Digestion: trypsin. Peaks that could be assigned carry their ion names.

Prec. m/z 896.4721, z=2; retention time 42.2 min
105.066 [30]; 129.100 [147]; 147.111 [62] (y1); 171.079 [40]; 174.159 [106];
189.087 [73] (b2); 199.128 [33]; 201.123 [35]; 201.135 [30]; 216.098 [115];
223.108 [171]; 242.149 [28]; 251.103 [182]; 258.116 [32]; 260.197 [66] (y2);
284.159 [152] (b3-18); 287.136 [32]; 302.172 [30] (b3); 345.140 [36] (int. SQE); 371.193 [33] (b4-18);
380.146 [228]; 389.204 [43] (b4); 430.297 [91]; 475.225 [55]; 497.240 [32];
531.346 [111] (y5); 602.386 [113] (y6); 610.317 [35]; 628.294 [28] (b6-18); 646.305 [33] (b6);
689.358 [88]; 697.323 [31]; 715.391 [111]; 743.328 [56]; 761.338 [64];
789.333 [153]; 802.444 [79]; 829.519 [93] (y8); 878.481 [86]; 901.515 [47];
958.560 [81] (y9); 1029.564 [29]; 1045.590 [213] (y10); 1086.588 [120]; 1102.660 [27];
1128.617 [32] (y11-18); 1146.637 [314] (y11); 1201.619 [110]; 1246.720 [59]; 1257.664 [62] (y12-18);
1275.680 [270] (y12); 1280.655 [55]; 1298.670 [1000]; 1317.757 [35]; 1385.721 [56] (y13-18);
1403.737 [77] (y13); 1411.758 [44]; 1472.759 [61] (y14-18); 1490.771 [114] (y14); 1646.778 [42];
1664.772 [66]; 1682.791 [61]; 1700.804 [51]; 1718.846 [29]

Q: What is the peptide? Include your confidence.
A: STLSQETSENLATGILK (0.99)

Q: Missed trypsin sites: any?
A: It has none.

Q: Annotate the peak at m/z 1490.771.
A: The ion y14 gives the peak at m/z 1490.771; it corresponds to the last 14 residues (SQETSENLATGILK), charge 1+.